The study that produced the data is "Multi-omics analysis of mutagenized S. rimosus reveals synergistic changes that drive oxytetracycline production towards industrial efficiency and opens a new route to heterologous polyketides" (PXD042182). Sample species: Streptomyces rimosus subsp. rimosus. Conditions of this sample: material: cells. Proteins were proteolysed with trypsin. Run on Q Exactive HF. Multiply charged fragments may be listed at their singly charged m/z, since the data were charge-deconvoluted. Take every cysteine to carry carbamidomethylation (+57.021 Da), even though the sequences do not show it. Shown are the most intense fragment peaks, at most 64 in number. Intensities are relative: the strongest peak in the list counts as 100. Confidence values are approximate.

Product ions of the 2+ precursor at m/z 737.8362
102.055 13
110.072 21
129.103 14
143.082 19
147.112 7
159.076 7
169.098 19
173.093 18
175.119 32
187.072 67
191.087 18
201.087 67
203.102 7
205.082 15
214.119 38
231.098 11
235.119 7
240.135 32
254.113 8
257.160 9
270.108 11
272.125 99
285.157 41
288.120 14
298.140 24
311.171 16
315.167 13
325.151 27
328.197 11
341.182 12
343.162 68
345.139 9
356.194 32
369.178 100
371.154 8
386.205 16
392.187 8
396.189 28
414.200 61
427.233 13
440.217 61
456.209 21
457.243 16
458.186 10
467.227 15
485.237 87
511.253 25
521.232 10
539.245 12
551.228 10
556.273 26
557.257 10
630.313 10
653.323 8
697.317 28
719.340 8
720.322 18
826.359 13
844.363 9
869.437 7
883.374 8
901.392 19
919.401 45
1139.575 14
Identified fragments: 205.082 y2; 551.228 y6; 919.401 y10; 201.087 b2; 272.125 b3; 343.162 b4; 414.200 b5; 485.237 b6; 556.273 b7; 653.323 b8; 187.072 y2-18; 288.120 y3-18; 345.139 y4-18; 901.392 y10-18; 254.113 b3-18; 325.151 b4-18; 396.189 b5-18; 467.227 b6-18; 173.093 a2; 315.167 a4; 386.205 a5; 457.243 a6; 143.082 int AA; 159.076 int TG; 169.098 int AP; 203.102 int TE-28; 214.119 int AAA; 231.098 int TE; 240.135 int AAP; 285.157 int AAAA; 311.171 int AAAP; 369.178 int PAAE; 456.209 int PAAES; 557.257 int PAAEST; 102.055 immonium E
Match: AEAAAAAPAAESTGTEG [0.99]
Modified residues: none
Chemical formula: C59H95N17O27
Theoretical neutral mass: 1473.6583 Da
Mass error: -0.3 ppm
Cleavages seen: 9 of 16
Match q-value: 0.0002
Source protein: Small ribosomal subunit protein uS3 (rpsC, A0ABY3Z3K2)
Protein positions: 259-275
Observed mass: 1473.658 Da